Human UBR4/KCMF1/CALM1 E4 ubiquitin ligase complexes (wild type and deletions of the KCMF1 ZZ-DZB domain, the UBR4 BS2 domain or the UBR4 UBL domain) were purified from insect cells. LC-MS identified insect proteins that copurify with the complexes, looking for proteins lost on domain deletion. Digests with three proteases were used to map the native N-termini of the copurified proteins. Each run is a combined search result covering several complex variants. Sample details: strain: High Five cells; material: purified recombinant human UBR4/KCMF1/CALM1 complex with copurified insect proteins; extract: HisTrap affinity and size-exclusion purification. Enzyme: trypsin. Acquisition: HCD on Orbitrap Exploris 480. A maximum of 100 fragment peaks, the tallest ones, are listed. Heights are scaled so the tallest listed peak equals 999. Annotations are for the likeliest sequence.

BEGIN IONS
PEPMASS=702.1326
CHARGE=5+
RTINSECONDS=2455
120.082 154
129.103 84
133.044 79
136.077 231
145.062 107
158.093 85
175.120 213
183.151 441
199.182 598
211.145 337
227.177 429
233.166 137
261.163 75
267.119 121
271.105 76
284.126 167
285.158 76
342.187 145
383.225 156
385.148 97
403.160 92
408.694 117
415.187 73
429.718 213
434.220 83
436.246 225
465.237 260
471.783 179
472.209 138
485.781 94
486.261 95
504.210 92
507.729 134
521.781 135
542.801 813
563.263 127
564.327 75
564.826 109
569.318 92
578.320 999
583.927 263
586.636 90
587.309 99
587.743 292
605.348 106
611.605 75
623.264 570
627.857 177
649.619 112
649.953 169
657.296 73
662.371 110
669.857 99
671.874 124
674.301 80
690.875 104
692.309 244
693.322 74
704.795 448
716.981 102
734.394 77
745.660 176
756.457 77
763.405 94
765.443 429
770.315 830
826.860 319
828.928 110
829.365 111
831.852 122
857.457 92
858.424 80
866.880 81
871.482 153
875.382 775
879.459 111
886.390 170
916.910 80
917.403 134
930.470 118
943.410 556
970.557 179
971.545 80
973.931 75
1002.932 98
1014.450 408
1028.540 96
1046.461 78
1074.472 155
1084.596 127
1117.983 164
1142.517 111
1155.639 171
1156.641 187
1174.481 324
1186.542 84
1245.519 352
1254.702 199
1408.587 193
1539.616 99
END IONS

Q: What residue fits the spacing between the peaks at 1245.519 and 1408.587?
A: The gap amounts to 163.068; the matching residue is tyrosine (Y) at residue mass 163.063.

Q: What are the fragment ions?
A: 175.120 (y1+ +R), 434.220 (y3+ +C[Carbamidomethyl]V), 563.263 (y4+ +E), 692.309 (y5+ +E), 829.365 (y6+ +H), 415.187 (y6++), 886.390 (y7+ +G), 943.410 (y8+ +G), 472.209 (y8++), 1014.450 (y9+ +A), 507.729 (y9++), 1174.481 (y10+ +C[Carbamidomethyl]), 587.743 (y10++), 1245.519 (y11+ +A), 623.264 (y11++), 1408.587 (y12+ +Y), 704.795 (y12++), 1539.616 (y13+ +M), 770.315 (y13++), 826.860 (y14++ +L), 875.382 (y15++ +P), 583.927 (y15+++), 227.177 (b2+ +LL), 756.457 (b7+), 871.482 (b8+ +D), 436.246 (b8++), 970.557 (b9+ +V), 485.781 (b9++), 1084.596 (b10+ +N), 542.801 (b10++), 1155.639 (b11+ +A), 578.320 (b11++), 1254.702 (b12+ +V), 627.857 (b12++), 828.928 (b17++), 879.459 (b18++ +T), 586.636 (b18+++), 158.093 (y1-NH3+), 674.301 (y5-H2O+), 866.880 (y15-NH3++), 916.910 (y16-H2O++), 917.403 (y16-NH3++), 973.931 (y17-H2O++), 1002.932 (y18-NH3++), 1074.472 (y20-H2O++), 1117.983 (y21-H2O++), 569.318 (b11-H2O++), 662.371 (b13-H2O++), 690.875 (b14-H2O++), 734.394 (b15-H2O++), 763.405 (b16-NH3++), 199.182 (a2+), 145.062 (SG internal), 183.151 (PL-CO internal), 211.145 (PL internal), 285.158 (VNA internal), 342.187 (PLM internal), 133.044 (immonium C(cam)), 136.077 (immonium Y), 1156.641 (b11+ iso1)

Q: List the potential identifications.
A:
#1 LLIAHHADVNAVSGSGNTPLMYAC[Carbamidomethyl]AGGHEEC[Carbamidomethyl]VR (99%)